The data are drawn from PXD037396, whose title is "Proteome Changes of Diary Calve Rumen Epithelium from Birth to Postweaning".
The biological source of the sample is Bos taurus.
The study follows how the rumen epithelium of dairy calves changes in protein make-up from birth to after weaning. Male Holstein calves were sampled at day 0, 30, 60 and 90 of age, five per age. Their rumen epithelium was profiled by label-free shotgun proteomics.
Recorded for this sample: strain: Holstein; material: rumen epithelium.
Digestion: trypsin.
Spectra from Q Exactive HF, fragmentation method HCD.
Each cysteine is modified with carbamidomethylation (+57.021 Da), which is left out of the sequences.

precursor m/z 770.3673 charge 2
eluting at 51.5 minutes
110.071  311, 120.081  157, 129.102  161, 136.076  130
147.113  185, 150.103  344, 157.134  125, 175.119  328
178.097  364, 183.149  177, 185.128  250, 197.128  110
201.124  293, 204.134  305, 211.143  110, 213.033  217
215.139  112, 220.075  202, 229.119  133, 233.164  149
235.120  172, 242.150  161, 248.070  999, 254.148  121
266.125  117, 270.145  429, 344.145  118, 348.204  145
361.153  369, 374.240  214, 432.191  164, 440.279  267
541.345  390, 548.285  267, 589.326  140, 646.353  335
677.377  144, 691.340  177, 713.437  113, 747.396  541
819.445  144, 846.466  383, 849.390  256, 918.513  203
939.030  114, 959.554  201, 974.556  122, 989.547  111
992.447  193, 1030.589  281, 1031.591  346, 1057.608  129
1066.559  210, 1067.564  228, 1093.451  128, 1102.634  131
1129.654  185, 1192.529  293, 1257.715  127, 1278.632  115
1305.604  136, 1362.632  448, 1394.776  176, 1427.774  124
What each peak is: no ion series assigned
Ranked matches: no peptide assigned